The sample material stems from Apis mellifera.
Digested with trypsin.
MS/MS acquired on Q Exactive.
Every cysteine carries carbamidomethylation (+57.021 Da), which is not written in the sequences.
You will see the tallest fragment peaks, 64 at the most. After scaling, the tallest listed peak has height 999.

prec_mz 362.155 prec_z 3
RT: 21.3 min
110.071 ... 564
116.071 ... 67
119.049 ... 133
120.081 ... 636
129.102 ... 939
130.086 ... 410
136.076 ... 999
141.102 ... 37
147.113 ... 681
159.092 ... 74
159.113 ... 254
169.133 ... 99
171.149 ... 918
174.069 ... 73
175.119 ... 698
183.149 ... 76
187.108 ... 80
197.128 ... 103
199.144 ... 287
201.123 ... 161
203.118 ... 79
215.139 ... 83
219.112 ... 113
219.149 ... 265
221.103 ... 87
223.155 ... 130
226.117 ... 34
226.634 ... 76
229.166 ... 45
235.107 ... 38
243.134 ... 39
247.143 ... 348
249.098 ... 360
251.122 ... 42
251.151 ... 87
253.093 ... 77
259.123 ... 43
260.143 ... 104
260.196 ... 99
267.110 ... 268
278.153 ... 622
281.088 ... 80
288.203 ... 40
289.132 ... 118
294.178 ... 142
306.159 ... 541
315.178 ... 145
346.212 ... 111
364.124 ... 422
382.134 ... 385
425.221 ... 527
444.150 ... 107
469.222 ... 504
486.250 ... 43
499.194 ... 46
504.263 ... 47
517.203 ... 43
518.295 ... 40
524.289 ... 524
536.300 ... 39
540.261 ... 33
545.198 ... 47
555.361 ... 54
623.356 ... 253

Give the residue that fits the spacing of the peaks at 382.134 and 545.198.
Between the peaks lies a gap of 163.064, matching tyrosine (Y), for which the residue mass is 163.063.

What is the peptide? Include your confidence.
EHDYAYMR
Assignment confidence: firm

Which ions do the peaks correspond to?
110.07 H immonium | 136.08 Y immonium | 175.12 y(1) | 249.10 b(2)-H2O | 267.11 b(2) | 289.13 y(2)-NH3 | 306.16 y(2) | 364.12 b(3)-H2O | 382.13 b(3) | 469.22 y(3) | 517.20 a(4) | 540.26 y(4) | 545.20 b(4)